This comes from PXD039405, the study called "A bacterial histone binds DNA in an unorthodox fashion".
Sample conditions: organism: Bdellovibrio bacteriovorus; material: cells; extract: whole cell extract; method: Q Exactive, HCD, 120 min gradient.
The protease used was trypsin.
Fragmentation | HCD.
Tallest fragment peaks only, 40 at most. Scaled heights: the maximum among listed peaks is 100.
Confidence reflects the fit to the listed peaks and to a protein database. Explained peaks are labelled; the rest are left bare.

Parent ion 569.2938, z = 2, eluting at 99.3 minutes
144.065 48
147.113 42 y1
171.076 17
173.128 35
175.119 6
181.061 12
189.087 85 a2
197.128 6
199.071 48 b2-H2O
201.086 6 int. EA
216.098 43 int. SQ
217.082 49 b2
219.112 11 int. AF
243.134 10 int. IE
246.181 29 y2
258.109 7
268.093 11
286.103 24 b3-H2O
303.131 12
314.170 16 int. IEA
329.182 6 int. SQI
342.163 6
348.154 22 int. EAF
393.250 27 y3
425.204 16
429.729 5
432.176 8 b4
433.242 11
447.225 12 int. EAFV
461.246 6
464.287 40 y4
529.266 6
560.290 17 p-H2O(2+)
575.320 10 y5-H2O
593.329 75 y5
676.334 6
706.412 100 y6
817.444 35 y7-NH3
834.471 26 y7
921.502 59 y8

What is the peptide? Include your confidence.
1. DTSQIEAFVK (confident, 99%)

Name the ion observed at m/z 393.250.
mz=393.250; ion=y3; description=the last 3 residues (FVK), charge 1+

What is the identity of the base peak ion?
m/z 706.412 is labelled y6, which refers to the last 6 residues (IEAFVK), charge 1+.